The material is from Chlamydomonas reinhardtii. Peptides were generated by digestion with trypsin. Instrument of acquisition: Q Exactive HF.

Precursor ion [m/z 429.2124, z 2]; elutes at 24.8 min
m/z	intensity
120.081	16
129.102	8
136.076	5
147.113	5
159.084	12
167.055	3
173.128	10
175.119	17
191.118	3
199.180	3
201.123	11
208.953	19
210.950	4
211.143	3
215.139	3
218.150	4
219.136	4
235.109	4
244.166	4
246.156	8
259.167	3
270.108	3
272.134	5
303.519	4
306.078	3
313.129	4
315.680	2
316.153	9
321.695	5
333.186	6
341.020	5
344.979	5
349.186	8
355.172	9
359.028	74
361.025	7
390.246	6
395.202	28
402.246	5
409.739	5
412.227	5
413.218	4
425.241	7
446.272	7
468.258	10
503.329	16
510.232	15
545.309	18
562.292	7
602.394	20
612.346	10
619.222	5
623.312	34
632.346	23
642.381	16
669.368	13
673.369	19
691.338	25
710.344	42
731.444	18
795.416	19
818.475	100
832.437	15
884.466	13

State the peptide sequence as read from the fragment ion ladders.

In neutral form, the 2+ precursor at m/z 429.2124 has a mass of 856.410 Da.

From a start of water plus a proton (19.018), the y ions read from the C-terminal end:
y1 175.119: +156.101 = R
y3 395.202: +220.083 = maybe G + Y; order not shown
y4 510.232: +115.030 = D
y5 623.312: +113.080 = L/I
y6 710.344: +87.032 = S
Subtracting the last y ion from MH+: 147.07 = F

Together the steps give FSLD[220.083 Da]R, with each open stretch written as its mass. Leu and Ile weigh the same, so both are written L.

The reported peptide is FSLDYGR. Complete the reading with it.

- YG: calculated 220.085, observed 220.083
The whole peptide comes to 856.408 Da, against 856.410 measured.

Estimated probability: 0.99
Ions assigned:
120.081: F immonium
136.076: Y immonium
175.119: y1
235.109: b2
395.202: y3
510.232: y4
623.312: y5
710.344: y6